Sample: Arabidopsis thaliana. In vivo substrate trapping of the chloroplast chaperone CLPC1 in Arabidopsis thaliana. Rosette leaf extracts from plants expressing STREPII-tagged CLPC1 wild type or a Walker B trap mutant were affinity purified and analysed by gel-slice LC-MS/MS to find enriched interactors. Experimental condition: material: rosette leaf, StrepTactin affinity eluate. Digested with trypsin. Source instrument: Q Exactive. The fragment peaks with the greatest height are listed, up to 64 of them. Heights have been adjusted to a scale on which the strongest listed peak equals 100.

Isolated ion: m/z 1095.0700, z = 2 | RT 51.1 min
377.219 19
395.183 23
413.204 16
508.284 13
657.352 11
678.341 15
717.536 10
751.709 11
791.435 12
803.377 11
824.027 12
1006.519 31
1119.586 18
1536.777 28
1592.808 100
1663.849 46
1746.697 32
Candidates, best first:
* (-17.03)-QTLSLAGTDSLLSQLATETTR [very likely]
Modified residues: cyclisation to pyroglutamate on the N-terminus
Theoretical neutral mass: 2188.1223 Da
Error: +1.4 ppm
Explained intensity: 66%
Cleavages seen: 8 of 20
Neutral mass: 2188.125 Da
Stretches of unproven order: Q1-S4, G7-L11, S13-Q14, A16-E18, T19-R21
Labelled peaks: 1592.81 [y15+] | 1663.85 [y16+] | 1006.52 [y9+] | 377.22 [y3+] | 1119.59 [y10+] | 413.20 [b4+] | 678.34 [y6+] | 508.28 [b5-H2O+] | 791.44 [y7+]